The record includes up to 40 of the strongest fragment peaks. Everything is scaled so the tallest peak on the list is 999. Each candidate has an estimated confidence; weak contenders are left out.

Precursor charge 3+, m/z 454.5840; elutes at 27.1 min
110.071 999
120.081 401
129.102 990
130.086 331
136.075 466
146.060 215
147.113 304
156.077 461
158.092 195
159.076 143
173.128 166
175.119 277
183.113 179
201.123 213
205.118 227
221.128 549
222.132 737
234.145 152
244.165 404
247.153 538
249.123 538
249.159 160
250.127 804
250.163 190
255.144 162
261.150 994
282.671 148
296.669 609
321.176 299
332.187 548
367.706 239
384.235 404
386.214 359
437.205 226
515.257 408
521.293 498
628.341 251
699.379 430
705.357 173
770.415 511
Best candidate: RLNHAAALEGGPR (confidence 99%)
Monoisotopic mass: 1360.7324 Da | Precursor mass error: -1.6 ppm | Explained intensity: 47% | Bond coverage: 8 of 12 | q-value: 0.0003 | Organism: Bos taurus | Observed mass: 1360.730 Da
Identified fragments: 110.071 [imm. H]; 158.092 [y1-NH3+]; 175.119 [y1+]; 249.123 [y5-H2O++]; 255.144 [y2-NH3+]; 261.150 [b4++]; 296.669 [b5++]; 332.187 [b6++]; 367.706 [b7++]; 384.235 [b3+]; 386.214 [y4+]; 515.257 [y5+]; 521.293 [b4+]; 628.341 [y6+]; 699.379 [y7+]; 770.415 [y8+]

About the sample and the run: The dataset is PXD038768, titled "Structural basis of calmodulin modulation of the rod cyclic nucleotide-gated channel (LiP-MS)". Species sampled: Bos taurus. Conditions of this sample: material: rod outer segment membranes. The digest was prepared with trypsin. The peptide ions were fragmented by HCD; the mass spectrometer was Orbitrap Exploris 480.